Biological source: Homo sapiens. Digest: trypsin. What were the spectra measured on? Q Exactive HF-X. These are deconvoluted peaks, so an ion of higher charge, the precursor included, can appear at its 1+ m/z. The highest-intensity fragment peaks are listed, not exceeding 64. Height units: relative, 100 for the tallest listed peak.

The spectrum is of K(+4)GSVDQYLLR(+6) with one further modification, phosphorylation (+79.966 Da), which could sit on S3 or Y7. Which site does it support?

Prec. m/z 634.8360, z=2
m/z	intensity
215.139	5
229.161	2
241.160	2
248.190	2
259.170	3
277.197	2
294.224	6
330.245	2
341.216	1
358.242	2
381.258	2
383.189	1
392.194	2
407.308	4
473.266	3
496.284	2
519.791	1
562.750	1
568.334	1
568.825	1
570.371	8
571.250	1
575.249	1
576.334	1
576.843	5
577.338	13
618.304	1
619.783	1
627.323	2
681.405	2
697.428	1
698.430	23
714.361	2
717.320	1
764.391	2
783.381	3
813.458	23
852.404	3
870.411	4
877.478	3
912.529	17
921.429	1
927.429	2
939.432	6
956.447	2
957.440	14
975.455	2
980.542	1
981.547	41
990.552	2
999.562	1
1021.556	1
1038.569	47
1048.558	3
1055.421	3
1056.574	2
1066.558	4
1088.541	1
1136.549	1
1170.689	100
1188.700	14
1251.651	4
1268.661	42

S3, not Y7, is consistent with y5 at 698.430, y6 at 813.458 and y7 at 912.529. With the modification at S3, the peptide reads K(+4)GS(ph)VDQYLLR(+6).

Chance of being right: 99%
Fragment matches:
m/z 294.224: y2
m/z 407.308: y3
m/z 570.371: y4
m/z 698.430: y5
m/z 813.458: y6
m/z 912.529: y7
m/z 1136.549: y9
m/z 571.250: b5
m/z 975.455: b8
m/z 1088.541: b9
m/z 277.197: y2-NH3
m/z 681.405: y5-NH3
m/z 981.547: y8-H3PO4
m/z 1038.569: y9-H3PO4
m/z 519.791: y9-H3PO4^2
m/z 259.170: b3-H3PO4
m/z 358.242: b4-H3PO4
m/z 473.266: b5-H3PO4
m/z 764.391: b7-H3PO4
m/z 877.478: b8-H3PO4
m/z 957.440: b8-H2O
m/z 990.552: b9-H3PO4
m/z 1268.661: precursor